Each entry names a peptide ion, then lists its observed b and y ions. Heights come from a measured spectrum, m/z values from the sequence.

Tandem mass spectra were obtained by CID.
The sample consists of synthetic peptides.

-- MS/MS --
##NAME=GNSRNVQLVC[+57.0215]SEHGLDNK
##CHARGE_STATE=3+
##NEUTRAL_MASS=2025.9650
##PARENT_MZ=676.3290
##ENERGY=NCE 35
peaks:
[261.156,0.14] y2+
[342.177,0.03] y6++
[376.183,0.02] y3+
[378.691,0.02] b7++
[435.233,0.06] b8++
[450.215,0.02] y8++
[484.767,0.03] b9++
[489.267,0.01] y4+
[529.248,0.01] b5+
[530.230,0.06] y9++
[546.288,0.08] y5+
[579.764,0.04] y10++
[628.316,0.04] b6+
[636.306,0.02] y11++
[683.347,0.03] y6+
[741.349,0.10] b13++
[756.375,0.08] b7+
[769.860,0.04] b14++
[812.390,0.03] y7+
[826.402,0.09] b15++
[869.459,0.12] b8+
[883.916,1.00] b16++
[884.942,0.27] y15++
[899.422,0.08] y8+
[940.937,0.14] b17++
[968.527,0.10] b9+
[1059.452,0.13] y9+
[1128.558,0.01] b10+
[1158.521,0.04] y10+
[1271.605,0.01] y11+
[1344.632,0.03] b12+

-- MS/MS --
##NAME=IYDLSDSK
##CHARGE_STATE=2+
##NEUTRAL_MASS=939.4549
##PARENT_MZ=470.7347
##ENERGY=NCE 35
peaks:
[234.145,0.07] y2+
[277.155,0.25] b2+
[349.172,0.02] y3+
[392.182,0.11] b3+
[414.193,0.01] y7++
[436.204,0.08] y4+
[505.266,0.03] b4+
[549.288,0.10] y5+
[664.315,1.00] y6+
[707.325,0.07] b6+
[827.378,0.18] y7+

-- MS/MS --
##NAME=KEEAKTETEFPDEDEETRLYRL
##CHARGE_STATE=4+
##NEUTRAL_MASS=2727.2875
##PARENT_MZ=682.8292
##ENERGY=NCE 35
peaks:
[411.253,0.06] y6++
[458.225,0.03] b4+
[459.232,0.01] b8++
[475.775,0.03] y7++
[512.583,0.23] y12+++
[523.754,0.04] b9++
[540.296,0.17] y8++
[561.606,0.10] y13+++
[586.320,0.04] b5+
[597.288,0.11] b10++
[604.620,0.01] y14+++
[645.814,0.02] b11++
[662.331,0.14] y10++
[670.288,0.01] b17+++
[703.328,0.03] b12++
[714.999,0.01] y17+++
[720.452,0.10] y5+
[757.697,0.01] y18+++
[760.017,0.02] b19+++
[768.370,1.00] y12++
[781.376,0.09] y19+++
[816.410,0.03] b7+
[824.391,0.09] y20+++
[825.362,0.10] b14++
[841.905,0.30] y13++
[867.405,0.51] y21+++
[906.426,0.09] y14++
[954.405,0.02] b16++
[956.950,0.12] y15++
[1021.471,0.03] y16++
[1046.500,0.02] b9+
[1071.995,0.05] y17++
[1193.568,0.03] b10+
[1194.611,0.02] y9+

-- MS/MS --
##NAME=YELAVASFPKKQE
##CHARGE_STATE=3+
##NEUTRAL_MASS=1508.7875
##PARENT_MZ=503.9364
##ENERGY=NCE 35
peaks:
[202.611,0.06] y3++
[293.113,0.23] b2+
[315.184,0.13] y5++
[406.197,0.03] b3+
[467.753,0.06] y8++
[517.287,0.06] y9++
[552.806,0.26] y10++
[553.798,0.16] b10++
[609.348,1.00] y11++
[629.362,0.16] y5+
[673.869,0.19] y12++

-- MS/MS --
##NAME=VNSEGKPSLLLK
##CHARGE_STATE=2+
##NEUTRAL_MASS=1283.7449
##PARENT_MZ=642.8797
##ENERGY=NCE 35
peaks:
[214.119,0.06] b2+
[260.197,0.12] y2+
[301.151,0.05] b3+
[373.281,0.08] y3+
[400.201,0.03] b8++
[428.287,0.08] y8++
[430.193,0.12] b4+
[486.365,0.04] y4+
[487.215,0.06] b5+
[492.808,0.02] y9++
[513.285,0.05] b10++
[536.324,0.74] y10++
[569.827,0.03] b11++
[573.397,0.04] y5+
[593.346,0.60] y11++
[615.310,0.19] b6+
[670.450,1.00] y6+
[712.362,0.02] b7+
[798.545,0.10] y7+
[799.394,0.05] b8+
[855.566,0.56] y8+
[912.479,0.09] b9+
[984.609,0.18] y9+
[1025.563,0.20] b10+
[1071.641,0.35] y10+
[1138.647,0.29] b11+

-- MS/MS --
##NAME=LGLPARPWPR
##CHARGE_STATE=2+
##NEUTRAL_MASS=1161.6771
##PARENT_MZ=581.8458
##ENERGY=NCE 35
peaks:
[171.113,0.02] b2+
[175.119,0.08] y1+
[272.172,0.13] y2+
[284.197,0.07] b3+
[304.698,0.01] b6++
[353.224,0.07] b7++
[356.206,0.05] y5++
[381.250,0.05] b4+
[391.725,0.02] y6++
[440.251,0.38] y7++
[446.264,0.02] b8++
[452.287,0.05] b5+
[458.251,0.20] y3+
[494.790,0.05] b9++
[496.793,0.16] y8++
[525.304,0.22] y9++
[555.304,1.00] y4+
[608.388,0.45] b6+
[705.441,0.06] b7+
[711.405,0.02] y5+
[782.442,0.01] y6+
[879.495,0.12] y7+
[891.520,0.38] b8+
[988.573,0.22] b9+

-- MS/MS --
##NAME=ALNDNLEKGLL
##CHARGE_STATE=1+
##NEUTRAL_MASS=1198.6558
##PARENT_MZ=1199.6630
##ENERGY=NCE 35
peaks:
[430.302,0.13] y4+
[528.241,0.03] b5+
[559.345,0.08] y5+
[641.325,0.15] b6+
[672.429,0.03] y6+
[770.368,0.19] b7+
[786.472,0.13] y7+
[898.463,0.10] b8+
[901.499,0.03] y8+
[955.484,0.30] b9+
[1015.542,0.08] y9+
[1068.568,1.00] b10+